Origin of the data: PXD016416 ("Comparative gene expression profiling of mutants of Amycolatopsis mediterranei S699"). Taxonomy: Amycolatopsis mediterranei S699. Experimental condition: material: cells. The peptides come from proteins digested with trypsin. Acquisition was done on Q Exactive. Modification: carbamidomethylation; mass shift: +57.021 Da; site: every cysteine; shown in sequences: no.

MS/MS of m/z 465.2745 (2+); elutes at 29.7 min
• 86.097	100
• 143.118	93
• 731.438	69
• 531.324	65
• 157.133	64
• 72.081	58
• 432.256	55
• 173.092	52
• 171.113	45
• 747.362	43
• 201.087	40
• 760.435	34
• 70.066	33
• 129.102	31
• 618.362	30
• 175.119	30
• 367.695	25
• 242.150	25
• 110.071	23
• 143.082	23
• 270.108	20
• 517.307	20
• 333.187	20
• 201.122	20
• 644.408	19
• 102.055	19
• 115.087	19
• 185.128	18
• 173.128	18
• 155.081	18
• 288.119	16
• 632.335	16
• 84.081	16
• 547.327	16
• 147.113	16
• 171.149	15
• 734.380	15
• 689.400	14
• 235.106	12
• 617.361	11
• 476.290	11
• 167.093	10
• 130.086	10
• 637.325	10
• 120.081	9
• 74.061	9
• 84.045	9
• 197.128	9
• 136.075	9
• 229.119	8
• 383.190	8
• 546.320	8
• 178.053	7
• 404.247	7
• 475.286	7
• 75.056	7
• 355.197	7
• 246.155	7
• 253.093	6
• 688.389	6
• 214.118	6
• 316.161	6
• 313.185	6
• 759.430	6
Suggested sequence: GIAAAAAGTVK
ID confidence: near certain
Competing matches: none
Modifications: none; Molecular formula: C40H72N12O13; Calculated monoisotopic mass: 928.5342 Da; Explained intensity: 31%; Backbone bonds with an ion: 7 of 10; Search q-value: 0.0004; Source protein: Betaine-aldehyde dehydrogenase (RAM_13295, A0A9R0NUZ7); Residues: 233-243; Taxon: Amycolatopsis mediterranei; Neutral mass: 928.534 Da; Order not shown by the fragments: G1-I2, G8-V10
Peak labels:
imm. V	72.08
imm. T	74.06
imm. K-NH3	84.08
imm. L/I	86.10
y1-H2O	129.10
y1-NH3	130.09
a2	143.12
y1	147.11
b2	171.11
int AAA	214.12
b3	242.15
b4	313.19
y4	404.25
y5	475.29
y6	546.32
y7	617.36
y8	688.39
y9	759.43